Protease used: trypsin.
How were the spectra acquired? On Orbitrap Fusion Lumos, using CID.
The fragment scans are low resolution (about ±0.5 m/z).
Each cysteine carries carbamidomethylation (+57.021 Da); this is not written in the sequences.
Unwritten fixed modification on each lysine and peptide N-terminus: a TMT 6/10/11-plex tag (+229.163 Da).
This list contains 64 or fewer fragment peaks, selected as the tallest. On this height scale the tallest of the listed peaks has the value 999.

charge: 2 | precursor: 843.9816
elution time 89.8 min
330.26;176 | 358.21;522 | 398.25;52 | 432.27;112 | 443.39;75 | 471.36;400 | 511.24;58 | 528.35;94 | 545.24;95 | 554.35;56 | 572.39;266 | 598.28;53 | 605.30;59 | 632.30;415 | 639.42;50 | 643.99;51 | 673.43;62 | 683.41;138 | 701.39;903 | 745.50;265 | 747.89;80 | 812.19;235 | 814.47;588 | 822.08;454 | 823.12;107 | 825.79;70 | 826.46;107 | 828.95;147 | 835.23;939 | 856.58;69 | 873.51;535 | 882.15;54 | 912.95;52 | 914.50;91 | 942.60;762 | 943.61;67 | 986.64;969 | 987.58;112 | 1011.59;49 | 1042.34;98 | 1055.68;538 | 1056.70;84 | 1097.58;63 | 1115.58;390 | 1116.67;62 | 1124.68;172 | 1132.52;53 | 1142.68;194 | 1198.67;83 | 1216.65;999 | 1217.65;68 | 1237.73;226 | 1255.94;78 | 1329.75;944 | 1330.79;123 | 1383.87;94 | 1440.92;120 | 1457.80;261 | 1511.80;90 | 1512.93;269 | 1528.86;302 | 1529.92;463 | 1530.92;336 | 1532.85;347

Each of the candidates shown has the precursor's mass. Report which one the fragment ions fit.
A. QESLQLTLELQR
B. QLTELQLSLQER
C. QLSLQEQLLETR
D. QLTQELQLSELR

QLTELQLSLQER, choice B. Counting the matched b and y ions gives 5 for A, 20 for B, 6 for C and 10 for D.

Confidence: 0.99
Ion assignments:
y3	432.27
y4	545.24
y5	632.30
y6	745.50
y7	873.51
y8	986.64
y9	1115.58
y10	1216.65
y11	1329.75
b1	358.21
b2	471.36
b3	572.39
b4	701.39
b5	814.47
b6	942.60
b7	1055.68
b8	1142.68
b9	1255.94
b10	1383.87
b11	1512.93
y4-17	528.35
y7-17	856.58
y9-18	1097.58
y10-18	1198.67
b3-18	554.35
b4-18	683.41
b8-18	1124.68
b9-18	1237.73
a1	330.26
a2	443.39
a4	673.43
p-18^2+	835.23
b6 isotope	943.61
y8 isotope	987.58
b7 isotope	1056.70
y9 isotope	1116.67
y10 isotope	1217.65
y11 isotope	1330.79